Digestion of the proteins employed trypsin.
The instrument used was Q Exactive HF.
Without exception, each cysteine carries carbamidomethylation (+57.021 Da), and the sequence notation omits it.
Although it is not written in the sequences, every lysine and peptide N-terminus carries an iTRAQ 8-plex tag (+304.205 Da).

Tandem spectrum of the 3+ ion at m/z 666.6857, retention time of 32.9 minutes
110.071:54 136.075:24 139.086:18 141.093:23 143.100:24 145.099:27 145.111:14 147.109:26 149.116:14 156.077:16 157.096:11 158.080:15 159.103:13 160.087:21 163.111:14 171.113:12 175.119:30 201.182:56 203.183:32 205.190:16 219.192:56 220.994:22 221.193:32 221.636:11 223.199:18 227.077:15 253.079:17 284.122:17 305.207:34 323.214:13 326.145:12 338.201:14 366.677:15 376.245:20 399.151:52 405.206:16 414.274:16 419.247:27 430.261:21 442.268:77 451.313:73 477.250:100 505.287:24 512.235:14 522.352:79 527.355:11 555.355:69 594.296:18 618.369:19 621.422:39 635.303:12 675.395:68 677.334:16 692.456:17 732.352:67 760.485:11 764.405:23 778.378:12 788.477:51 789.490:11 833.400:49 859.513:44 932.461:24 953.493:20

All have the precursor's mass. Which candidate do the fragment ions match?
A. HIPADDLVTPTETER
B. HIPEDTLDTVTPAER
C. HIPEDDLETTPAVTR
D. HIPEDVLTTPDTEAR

Which one? A, HIPADDLVTPTETER. The b and y ion matches total 12 for A, 4 for B, 4 for C and 4 for D.

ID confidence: 0.99
Labelled peaks:
  477.250 b6^2
  442.268 b1
  555.355 b2
  732.352 y6
  110.071 imm. H
  399.151 PADD internal
  833.400 y7
  175.119 y1
  932.461 y8
  953.493 b6
  284.122 PAD internal
  414.274 a1
  405.206 y3
  366.677 y6^2
  512.235 PADDL internal
  635.303 y5
  221.636 b1^2
  527.355 a2
Likely interfering peptide: AEIGIAM[Oxidation]GSGTAVAK [z=3] - y1 451.313, b2 505.287, y2 522.352, b3 618.369, y3 621.422, b4 675.395, y4 692.456, b5 788.477, b6 859.513